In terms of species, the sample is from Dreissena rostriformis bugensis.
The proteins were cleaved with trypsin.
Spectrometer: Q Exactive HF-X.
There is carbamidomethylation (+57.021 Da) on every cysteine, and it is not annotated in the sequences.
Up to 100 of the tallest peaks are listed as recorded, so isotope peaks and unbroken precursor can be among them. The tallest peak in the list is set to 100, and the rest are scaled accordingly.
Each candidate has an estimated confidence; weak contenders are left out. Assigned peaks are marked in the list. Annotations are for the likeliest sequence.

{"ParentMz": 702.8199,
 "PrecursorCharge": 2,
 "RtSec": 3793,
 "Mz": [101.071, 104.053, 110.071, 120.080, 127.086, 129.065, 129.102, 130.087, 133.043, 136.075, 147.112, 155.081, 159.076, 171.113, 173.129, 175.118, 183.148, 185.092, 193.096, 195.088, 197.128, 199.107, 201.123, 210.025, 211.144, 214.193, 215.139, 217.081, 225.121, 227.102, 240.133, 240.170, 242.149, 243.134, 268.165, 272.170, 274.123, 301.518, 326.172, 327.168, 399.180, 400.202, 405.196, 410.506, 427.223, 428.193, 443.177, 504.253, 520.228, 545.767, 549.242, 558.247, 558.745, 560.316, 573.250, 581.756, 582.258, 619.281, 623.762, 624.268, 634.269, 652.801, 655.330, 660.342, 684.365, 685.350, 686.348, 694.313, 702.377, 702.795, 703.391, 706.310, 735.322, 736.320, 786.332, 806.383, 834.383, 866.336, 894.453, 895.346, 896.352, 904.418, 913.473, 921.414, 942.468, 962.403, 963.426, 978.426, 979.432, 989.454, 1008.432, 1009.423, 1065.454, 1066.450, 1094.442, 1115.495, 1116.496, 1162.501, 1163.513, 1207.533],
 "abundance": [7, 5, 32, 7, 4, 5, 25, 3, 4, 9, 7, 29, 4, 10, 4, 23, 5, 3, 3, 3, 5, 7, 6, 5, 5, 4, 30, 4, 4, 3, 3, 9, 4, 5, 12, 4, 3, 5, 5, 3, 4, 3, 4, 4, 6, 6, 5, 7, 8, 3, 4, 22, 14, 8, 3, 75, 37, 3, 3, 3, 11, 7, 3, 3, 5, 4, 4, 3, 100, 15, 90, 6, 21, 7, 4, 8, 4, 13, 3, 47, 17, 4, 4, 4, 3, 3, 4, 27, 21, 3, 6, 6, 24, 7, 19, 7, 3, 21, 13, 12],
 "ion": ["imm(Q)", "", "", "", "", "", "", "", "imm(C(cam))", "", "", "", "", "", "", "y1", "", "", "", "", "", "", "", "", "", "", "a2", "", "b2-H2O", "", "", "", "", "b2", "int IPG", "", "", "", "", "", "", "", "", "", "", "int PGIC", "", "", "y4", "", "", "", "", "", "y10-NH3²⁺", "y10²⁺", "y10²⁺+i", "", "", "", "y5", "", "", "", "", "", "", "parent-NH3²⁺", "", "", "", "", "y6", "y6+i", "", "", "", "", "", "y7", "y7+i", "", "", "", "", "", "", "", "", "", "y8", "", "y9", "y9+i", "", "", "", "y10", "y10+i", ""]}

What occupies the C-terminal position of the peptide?
Arginine (R)

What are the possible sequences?
- EIPGICTNGQCR, near certain, 99%

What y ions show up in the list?
y1, y4, y5, y6, y7, y8, y9 and y10.